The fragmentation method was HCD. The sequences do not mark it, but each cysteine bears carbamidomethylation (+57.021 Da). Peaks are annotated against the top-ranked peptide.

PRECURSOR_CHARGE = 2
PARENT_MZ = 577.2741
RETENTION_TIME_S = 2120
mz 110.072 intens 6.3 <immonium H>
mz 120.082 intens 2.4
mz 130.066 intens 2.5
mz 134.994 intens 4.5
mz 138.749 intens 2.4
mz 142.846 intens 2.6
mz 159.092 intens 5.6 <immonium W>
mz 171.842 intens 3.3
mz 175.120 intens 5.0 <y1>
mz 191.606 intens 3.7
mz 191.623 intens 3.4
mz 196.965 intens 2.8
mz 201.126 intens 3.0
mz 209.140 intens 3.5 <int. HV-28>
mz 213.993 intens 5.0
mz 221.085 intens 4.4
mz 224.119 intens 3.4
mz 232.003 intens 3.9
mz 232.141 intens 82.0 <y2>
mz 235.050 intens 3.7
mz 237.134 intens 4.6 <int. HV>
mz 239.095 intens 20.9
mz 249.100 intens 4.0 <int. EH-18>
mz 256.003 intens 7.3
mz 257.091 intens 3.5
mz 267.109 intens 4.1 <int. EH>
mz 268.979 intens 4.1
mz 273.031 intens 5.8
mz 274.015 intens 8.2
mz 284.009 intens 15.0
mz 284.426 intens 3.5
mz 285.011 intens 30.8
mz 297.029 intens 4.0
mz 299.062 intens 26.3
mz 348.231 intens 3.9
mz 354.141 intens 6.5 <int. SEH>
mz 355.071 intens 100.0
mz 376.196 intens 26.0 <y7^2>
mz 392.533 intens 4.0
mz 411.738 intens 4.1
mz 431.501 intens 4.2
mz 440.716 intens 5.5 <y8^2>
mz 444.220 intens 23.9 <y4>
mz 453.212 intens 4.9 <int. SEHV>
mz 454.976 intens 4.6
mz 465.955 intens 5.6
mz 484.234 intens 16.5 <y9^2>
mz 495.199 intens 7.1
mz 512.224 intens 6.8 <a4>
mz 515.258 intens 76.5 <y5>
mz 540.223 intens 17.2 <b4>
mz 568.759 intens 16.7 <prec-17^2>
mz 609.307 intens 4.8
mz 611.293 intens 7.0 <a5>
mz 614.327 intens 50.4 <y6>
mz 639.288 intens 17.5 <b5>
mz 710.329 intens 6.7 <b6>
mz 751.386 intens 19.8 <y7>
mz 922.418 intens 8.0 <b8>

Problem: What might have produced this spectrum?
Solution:
  WSEHVAPDGR [99%]

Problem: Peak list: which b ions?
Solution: b4, b5, b6 and b8.

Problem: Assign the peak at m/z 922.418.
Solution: m/z 922.418 is assigned as b8, that is, the first 8 residues (WSEHVAPD), charge 1+.